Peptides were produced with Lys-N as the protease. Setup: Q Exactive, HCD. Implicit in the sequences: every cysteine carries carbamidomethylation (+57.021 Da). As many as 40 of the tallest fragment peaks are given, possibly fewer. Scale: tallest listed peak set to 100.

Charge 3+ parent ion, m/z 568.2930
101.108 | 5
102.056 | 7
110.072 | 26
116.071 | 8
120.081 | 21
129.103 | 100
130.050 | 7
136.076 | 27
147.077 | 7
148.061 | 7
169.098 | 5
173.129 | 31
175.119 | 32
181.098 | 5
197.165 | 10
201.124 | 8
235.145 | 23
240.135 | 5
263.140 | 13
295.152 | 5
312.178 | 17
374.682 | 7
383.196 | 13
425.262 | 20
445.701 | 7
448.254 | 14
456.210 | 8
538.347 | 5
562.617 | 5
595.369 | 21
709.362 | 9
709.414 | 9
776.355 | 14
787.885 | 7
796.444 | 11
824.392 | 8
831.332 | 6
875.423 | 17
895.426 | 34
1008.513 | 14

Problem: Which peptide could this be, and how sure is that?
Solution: KSRNCFNSNGLIHR
ID confidence: 99%

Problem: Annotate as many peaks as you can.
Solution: 175.119: y1 | 110.072: Imm-H | 595.369: y5 | 120.081: Imm-F | 425.262: y3 | 312.178: y2 | 776.355: b6-NH3 | 796.444: y7 | 709.414: y6 | 787.885: y13^2 | 445.701: b7-NH3^2 | 538.347: y4 | 562.617: parent-NH3^3 | 101.108: a1 | 295.152: y2-NH3

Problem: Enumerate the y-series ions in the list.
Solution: y1, y2, y3, y4, y5, y6, y7 and y13.